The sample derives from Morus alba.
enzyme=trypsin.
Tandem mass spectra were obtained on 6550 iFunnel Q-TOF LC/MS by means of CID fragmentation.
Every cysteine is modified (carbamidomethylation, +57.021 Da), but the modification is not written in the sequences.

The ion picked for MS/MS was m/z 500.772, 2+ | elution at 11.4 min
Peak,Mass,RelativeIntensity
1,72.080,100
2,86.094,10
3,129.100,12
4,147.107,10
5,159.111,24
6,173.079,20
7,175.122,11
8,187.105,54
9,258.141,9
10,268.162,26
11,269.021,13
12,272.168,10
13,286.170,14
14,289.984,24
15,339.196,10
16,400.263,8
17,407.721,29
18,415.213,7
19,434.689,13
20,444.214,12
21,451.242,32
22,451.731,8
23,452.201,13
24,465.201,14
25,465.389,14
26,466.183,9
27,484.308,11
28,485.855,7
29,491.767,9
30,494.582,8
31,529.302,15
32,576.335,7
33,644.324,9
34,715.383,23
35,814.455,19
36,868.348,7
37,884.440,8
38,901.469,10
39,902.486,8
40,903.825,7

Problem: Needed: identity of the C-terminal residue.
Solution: R (arginine).

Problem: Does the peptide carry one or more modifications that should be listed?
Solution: Modifications to report: none.

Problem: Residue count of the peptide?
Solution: Its length is 9 residues.

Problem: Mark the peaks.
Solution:
72.080 → Imm-V
187.105 → b2
451.242 → y8²⁺
407.721 → y7²⁺
268.162 → b3-H2O
159.111 → a2
715.383 → y6
814.455 → y7
529.302 → y4
286.170 → b3
175.122 → y1
272.168 → y2
901.469 → y8
339.196 → b4-H2O
644.324 → y5
258.141 → EK internal
491.767 → precursor-H2O²⁺
400.263 → y3
884.440 → y8-NH3

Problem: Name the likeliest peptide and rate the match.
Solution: VSVADEKPR [0.90]

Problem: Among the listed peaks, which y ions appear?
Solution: y1, y2, y3, y4, y5, y6, y7 and y8.

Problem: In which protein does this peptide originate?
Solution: 31 kDa ribonucleoprotein (L484_018949, W9RV57, Morus notabilis), residues 308 to 316.